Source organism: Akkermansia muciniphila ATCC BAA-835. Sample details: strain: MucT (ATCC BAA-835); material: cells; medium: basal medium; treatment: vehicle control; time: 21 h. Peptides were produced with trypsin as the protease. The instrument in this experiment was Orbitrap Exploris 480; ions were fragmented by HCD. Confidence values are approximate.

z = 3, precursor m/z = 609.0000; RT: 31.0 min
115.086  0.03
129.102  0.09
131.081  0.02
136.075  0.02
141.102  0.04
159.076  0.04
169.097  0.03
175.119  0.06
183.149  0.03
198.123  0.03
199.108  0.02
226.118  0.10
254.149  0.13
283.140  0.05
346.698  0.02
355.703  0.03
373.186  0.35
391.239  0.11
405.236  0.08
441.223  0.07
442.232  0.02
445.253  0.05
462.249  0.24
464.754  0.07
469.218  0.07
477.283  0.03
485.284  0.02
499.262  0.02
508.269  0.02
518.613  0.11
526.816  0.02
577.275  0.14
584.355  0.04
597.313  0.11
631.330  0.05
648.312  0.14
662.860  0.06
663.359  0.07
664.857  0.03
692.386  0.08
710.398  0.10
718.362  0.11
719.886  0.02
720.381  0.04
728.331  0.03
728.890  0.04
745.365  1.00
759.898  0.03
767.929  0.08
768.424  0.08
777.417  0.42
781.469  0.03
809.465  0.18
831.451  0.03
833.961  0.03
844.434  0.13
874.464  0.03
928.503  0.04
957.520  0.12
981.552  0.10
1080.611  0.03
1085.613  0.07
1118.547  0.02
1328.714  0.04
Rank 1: ASIPQGWKLVPADGMVR
Estimated confidence: high
Alternative assignments: nothing close
Modified residues: none; Chemical formula: C82H133N23O22S; Monoisotopic mass: 1823.9716 Da; Mass error: +3.6 ppm; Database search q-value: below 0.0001; Protein match: Tetratricopeptide TPR_2 repeat protein (Amuc_0025, B2UL83); Residues: 640-656; Organism: Akkermansia muciniphila; Order taken from the database: A1-S2, G6-W7, G14-V16
Annotated peaks: [(131.081, "a2"), (141.102, "internal PA-CO"), (159.076, "b2"), (169.097, "internal PA"), (175.119, "y1"), (198.123, "internal PQ-CO"), (226.118, "internal PQ"), (254.149, "b3-H2O"), (283.140, "internal PQG"), (373.186, "y7²⁺"), (462.249, "y4"), (469.218, "internal PQGW"), (485.284, "internal GWKL"), (518.613, "y14³⁺"), (577.275, "y5"), (597.313, "internal PQGWK"), (648.312, "y6"), (664.857, "y12²⁺"), (710.398, "internal PQGWKL"), (719.886, "y13-H2O²⁺"), (720.381, "y13-NH3²⁺"), (728.890, "y13²⁺"), (745.365, "y7"), (777.417, "y14²⁺"), (833.961, "y15²⁺"), (844.434, "y8"), (957.520, "y9"), (981.552, "b9"), (1080.611, "b10"), (1085.613, "y10"), (1328.714, "y12")]